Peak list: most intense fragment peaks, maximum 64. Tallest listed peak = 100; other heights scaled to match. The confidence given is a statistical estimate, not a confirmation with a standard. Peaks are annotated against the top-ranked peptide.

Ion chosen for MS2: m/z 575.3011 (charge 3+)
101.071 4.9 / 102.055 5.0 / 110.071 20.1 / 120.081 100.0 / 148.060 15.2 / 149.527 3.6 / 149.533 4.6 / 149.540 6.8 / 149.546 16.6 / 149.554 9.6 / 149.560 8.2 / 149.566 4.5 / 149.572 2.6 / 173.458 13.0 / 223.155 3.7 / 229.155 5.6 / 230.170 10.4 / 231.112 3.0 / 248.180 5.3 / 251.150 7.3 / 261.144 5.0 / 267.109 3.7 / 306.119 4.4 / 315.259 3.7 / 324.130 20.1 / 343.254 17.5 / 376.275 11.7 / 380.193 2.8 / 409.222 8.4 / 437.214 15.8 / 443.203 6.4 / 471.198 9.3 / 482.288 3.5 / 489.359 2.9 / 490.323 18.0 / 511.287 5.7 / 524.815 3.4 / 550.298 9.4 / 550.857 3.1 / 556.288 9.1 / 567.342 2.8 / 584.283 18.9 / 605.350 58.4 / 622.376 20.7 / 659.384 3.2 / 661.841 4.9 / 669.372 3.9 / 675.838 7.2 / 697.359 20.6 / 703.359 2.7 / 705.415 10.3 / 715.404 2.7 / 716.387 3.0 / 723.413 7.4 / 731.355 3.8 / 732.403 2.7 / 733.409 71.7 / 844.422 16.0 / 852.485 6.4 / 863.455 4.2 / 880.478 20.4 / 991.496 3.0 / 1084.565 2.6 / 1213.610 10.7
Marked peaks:
y1 148.060
y2 261.144
y4 511.287
y7 844.422
y8 991.496
b1 343.254
b2 490.323
b3 605.350
b4 733.409
b5 880.478
b7 1084.565
b8 1213.610
b9(2+) 675.838
b4-18 715.404
b4-17 716.387
b5-17 863.455
a1 315.259
a4 705.415
a5 852.485
HL-28 internal 223.155
HL internal 251.150
EH internal 267.109
GEH-18 internal 306.119
GEH internal 324.130
EHL internal 380.193
GEHL internal 437.214
FGEH internal 471.198
imm. Q 101.071
imm. E 102.055
imm. H 110.071
imm. F 120.081
intact tag 230.170
Assignment: [TMT6plex]-LFDQFFGEHLLE, probability 99%
PTMs: a TMT 6/10/11-plex tag on the N-terminus; Molecular formula: C80[13C]4H119N16[15N]O22; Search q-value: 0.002; Protein's organism: Homo sapiens

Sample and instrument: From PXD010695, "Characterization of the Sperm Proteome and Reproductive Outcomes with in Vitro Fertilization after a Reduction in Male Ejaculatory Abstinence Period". organism=Homo sapiens. Digestion protease: trypsin. Fragmentation was carried out by HCD, with Orbitrap Fusion as the instrument.